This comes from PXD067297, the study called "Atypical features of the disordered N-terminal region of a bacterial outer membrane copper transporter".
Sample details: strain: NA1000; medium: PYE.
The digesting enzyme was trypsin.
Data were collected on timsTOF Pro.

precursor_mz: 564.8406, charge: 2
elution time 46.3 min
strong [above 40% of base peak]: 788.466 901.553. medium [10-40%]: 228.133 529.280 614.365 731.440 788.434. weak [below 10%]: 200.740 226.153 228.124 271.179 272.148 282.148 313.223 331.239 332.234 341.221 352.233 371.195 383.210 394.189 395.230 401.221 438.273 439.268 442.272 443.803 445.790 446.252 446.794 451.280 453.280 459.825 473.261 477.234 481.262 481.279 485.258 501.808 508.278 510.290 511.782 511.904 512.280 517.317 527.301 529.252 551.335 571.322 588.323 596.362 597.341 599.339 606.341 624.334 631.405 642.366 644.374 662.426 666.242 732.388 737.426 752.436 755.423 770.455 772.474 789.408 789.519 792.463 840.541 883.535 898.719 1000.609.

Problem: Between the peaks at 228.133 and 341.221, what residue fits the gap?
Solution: The difference is 113.088, which corresponds to leucine or isoleucine (L/I), residue mass 113.084.

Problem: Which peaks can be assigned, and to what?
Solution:
228.133,b3
313.223,y3-H2O
331.239,y3
341.221,b4
383.210,int(TLW-H2O)
401.221,int(TLW)
442.272,y8-H2O^2
451.280,y8^2
481.279,b6-H2O
517.317,y4
731.440,y6
770.455,y7-H2O
788.466,y7
883.535,y8-H2O
901.553,y8
1000.609,y9

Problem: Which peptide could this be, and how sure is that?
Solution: GAVIGTLWAIK [almost certain]

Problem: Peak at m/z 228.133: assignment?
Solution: Ion: b3. m/z: 228.133. Corresponds to the first 3 residues (GAV), charge 1+.